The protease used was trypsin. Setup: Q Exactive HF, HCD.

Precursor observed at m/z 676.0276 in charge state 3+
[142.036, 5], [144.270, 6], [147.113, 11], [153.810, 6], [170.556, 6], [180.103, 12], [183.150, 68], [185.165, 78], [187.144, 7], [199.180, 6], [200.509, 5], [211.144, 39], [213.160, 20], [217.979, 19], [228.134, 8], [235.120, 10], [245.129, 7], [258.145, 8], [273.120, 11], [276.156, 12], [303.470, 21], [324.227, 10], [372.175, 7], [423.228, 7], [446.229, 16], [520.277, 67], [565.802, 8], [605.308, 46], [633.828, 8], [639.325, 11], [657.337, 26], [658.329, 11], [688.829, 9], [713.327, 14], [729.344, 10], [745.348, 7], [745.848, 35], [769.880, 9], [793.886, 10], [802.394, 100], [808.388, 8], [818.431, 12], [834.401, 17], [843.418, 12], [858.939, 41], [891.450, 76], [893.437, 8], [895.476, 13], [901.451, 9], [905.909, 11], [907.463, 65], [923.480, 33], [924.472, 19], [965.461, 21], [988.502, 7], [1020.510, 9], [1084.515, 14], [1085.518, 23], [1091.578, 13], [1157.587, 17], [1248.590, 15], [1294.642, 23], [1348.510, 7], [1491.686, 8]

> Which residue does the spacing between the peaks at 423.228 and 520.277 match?
Gap of 97.049 observed, consistent with residue mass 97.053 for proline (P).

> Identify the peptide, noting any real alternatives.
LVPLLNQYGHPHHPFEK 0.99

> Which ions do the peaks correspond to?
147.11: y1, 183.15: internal-PL-CO, 185.17: a2, 211.14: internal-PL, 213.16: b2, 228.13: internal-LN, 235.12: internal-HP, 245.13: internal-PF, 258.15: y2-H2O, 276.16: y2, 324.23: internal-PLL, 423.23: y3, 446.23: y7(2+), 520.28: y4, 605.31: y15(3+), 639.33: y5-H2O, 657.34: y5, 688.83: y11(2+), 745.35: internal-PHHPFE, 745.85: y12(2+), 793.89: y13-NH3(2+), 802.39: y13(2+), 858.94: y14(2+), 891.45: y7, 907.46: y15(2+), 1085.52: y9, 1248.59: y10